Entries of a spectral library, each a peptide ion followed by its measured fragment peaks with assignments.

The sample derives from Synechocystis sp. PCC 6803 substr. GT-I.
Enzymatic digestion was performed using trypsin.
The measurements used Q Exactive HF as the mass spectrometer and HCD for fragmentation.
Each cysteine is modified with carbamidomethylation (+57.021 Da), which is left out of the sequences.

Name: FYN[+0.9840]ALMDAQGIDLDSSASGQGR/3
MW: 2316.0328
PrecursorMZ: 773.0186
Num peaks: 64
159.0764 103 int SA
171.1127 99 int GI
175.1194 79 y1
187.0720 68 int N[+0.9840]A
200.1037 63 int AQ
201.1236 267 int ID-CO
203.0669 70 int DS
211.3115 100
215.1401 54
217.1371 68 int LM-CO
228.0986 57
229.1185 290 int ID
232.1404 163 y2
245.1329 52 int LM
283.1441 354 a2
286.1396 179 int GID
299.1719 57 int QGI
300.1559 107 int N[+0.9840]AL
311.1389 169 b2
315.1308 60 int DAQ
344.1449 145 int DLD
350.1358 61 int YN[+0.9840]A
360.1598 52 int LMD
372.1510 81 int DAQG
397.1727 75
414.1982 100 int QGID
417.2200 497 y4
431.1949 66 int N[+0.9840]ALM
485.2371 90
496.2202 54
497.2051 60 b4
504.2523 901 y5
514.2517 56
546.2271 62
559.2573 64
575.2896 693 y6
600.2624 76
609.3051 69
610.2853 97 b5
642.3144 57
662.3218 606 y7
713.3425 96
741.3271 117 b6
749.3538 972 y8
778.4082 52
828.3665 56
846.3718 188 y9-H2O
856.3547 136 b7
864.3807 999 y9
873.4437 78
877.4800 53
927.3981 83 b8
959.4528 70 y10-H2O
972.5128 56
977.4638 239 y10
1055.4469 88 b9
1074.4827 105 y11-H2O
1092.4929 723 y11
1095.4724 65
1112.4738 183 b10
1225.5603 57 b11
1226.5684 58 b11 M+1
1262.5938 159 y13
1340.5872 189 b12
Match probability: 0.90

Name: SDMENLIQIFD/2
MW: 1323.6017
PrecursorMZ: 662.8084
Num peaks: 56
101.0715 81 imm Q
102.0677 23
104.0532 84 imm M
120.0810 999 imm F
120.4087 18
124.0808 25
131.5946 16
133.0860 88
134.0449 32 y1
159.0918 17
171.1134 17
175.1194 23
177.1125 30
178.0531 61
197.1287 19
197.1627 17
203.0665 26 b2
210.0260 21
211.0090 17
211.1449 23
214.1551 68 int IQ-CO
218.0502 18
228.1344 29 int NL
233.1646 73 int IF-CO
233.1936 18
242.1504 136 int IQ
244.0932 19 int EN
261.0907 24 int ME
261.1604 84 int IF
273.8116 16
281.1133 420 y2
339.1654 21 int ENL-H2O
347.1578 20
355.2339 26 int LIQ
357.1739 15 int ENL
375.1332 27 int MEN
380.2604 19
410.1698 20
447.7766 19
463.1482 18 b4
470.2624 21 int ENLI
490.6512 18
504.2458 37 y4-H2O
560.1624 24 b5-NH3
577.1936 23 b5
595.0662 17
673.2502 99 b6-NH3
682.0015 35
690.2744 179 b6
786.3351 39 b7-NH3
803.3591 28 b7
818.4210 26
914.3948 28 b8-NH3
931.4189 29 b8
999.4922 19
1286.7028 22
Match probability: 0.99